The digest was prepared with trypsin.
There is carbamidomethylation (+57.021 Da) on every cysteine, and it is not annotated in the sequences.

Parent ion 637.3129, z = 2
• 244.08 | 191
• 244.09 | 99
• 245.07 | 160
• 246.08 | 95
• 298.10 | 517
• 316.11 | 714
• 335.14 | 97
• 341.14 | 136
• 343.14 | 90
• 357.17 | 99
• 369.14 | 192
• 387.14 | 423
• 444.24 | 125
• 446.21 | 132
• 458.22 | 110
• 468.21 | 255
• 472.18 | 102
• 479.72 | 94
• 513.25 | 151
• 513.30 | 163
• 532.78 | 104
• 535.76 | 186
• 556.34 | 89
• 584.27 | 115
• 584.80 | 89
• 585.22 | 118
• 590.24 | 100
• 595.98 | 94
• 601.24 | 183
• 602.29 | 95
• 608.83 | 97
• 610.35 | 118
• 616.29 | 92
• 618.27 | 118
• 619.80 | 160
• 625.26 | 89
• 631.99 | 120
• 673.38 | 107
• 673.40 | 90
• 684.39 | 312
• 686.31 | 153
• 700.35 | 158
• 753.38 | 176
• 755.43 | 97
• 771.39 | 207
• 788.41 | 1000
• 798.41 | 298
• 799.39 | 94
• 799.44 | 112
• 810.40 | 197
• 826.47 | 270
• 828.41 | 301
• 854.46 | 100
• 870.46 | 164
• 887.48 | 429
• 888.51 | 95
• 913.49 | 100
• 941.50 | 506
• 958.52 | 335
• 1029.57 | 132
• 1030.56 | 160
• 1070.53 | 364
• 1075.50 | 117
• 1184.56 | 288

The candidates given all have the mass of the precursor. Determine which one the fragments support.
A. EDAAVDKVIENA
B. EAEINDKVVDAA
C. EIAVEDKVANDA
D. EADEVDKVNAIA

The answer is A.

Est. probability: 0.99
Ions assigned: 244.09 = int. EN | 298.10 = b3-H2O | 316.11 = b3 | 369.14 = b4-H2O | 387.14 = b4 | 444.24 = y8++ | 468.21 = b5-H2O | 535.76 = b10++ | 584.27 = b11-NH3++ | 601.24 = b6 | 673.40 = y6 | 771.39 = y7-NH3 | 788.41 = y7 | 810.40 = b8-H2O | 828.41 = b8 | 870.46 = y8-NH3 | 887.48 = y8 | 913.49 = a9 | 941.50 = b9 | 958.52 = y9 | 1029.57 = y10 | 1070.53 = b10 | 1184.56 = b11